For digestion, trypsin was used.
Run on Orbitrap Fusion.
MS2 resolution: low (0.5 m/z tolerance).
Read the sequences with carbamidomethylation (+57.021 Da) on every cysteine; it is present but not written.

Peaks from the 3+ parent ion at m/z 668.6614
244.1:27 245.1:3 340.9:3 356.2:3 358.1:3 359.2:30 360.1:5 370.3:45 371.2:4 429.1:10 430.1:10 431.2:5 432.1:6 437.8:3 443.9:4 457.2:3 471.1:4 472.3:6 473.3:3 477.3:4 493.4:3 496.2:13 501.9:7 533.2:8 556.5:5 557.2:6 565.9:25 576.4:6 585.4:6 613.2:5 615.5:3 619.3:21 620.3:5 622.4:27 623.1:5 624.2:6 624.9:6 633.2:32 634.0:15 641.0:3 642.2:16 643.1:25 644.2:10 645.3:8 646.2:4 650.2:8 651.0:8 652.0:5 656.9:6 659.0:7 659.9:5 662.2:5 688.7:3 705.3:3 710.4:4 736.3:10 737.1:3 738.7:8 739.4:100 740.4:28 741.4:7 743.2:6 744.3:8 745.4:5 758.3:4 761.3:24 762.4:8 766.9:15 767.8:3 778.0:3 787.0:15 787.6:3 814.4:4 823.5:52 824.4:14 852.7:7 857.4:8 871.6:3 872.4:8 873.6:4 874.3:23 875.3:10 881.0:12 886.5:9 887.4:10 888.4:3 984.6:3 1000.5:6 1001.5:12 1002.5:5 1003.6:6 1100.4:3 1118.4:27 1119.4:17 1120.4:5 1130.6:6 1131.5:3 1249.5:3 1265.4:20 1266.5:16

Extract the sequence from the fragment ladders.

The precursor, m/z 668.6614 with charge state 3+, has neutral mass 2002.962 Da.

The y ladder begins at 19.018 (water plus a proton) and is read from the C-terminus:
y2 244.1: +225.1 = a gap that may be K/Q + P (this step gives no order)
y3 359.2: +115.1 = D
y4 472.3: +113.1 = L/I
y5 585.4: +113.1 = L/I
y6 642.2: +56.8 = G
y7 739.4: +97.2 = P
y8 886.5: +147.1 = F
y9 1001.5: +115.0 = D
y10 1130.6: +129.1 = E
Spacing between the final y ion and MH+: 873.4 = residues left unassigned

b series, read from the N-terminus, starting from a proton (1.007):
b(n) 432.1: +431.1 = residues left unassigned
b(n) 533.2: +101.1 = T
b(n) 662.2: +129.0 = E
b(n) 761.3: +99.1 = V
b(n) 874.3: +113.0 = L/I
b(n) 1118.4: +244.1 = a gap that may be D + E, or F + P, or L/I + M, or M(+15.99) + P (this step gives no order)
b(n) 1265.4: +147.0 = F

These steps get as far as [431.1]TEVLEDFPGLLD[225.1], leaving the gaps open. Mass does not tell L from I, so L stands for either.

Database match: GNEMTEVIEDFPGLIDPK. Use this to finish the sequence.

GNEM accounts for the 431.1 gap (calc. 431.147).
PK accounts for the 225.1 gap (calc. 225.148).
Its calculated mass is 2002.956 Da, and the precursor gives 2002.962.

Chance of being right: 0.99
Peak annotations:
y(7)+ 739.4
b(15)++ 823.5
y(7)++ 370.3
b(11)++ 633.2
y(3)+ 359.2
y(7)+ 13C 740.4
y(2)+ 244.1
b(10)+ 1118.4
y(11)++ 622.4
y(10)++ 565.9
b(7)+ 761.3
b(8)+ 874.3
b(11)+ 1265.4
b(10)+ 13C 1119.4
y(6)+ 642.2
b(11)+ 13C 1266.5
b(14)++ 766.9
y(14)++ 787.0
b(16)++ 881.0
y(9)+ 1001.5
y(13)++ 736.3
b(8)+ 13C 875.3
y(8)+ 886.5
b(7)-NH3+ 744.3
b(7)+ 13C 762.4
b(5)+ 533.2
b(4)+ 432.1
y(5)+ 585.4
y(4)+ 472.3
y(10)+ 1130.6
b(7)-H2O+ 743.2
y(3)+ 13C 360.1
b(7)-NH3+ 13C 745.4
b(6)+ 662.2
y(9)+ 13C 1002.5
y(10)+ 13C 1131.5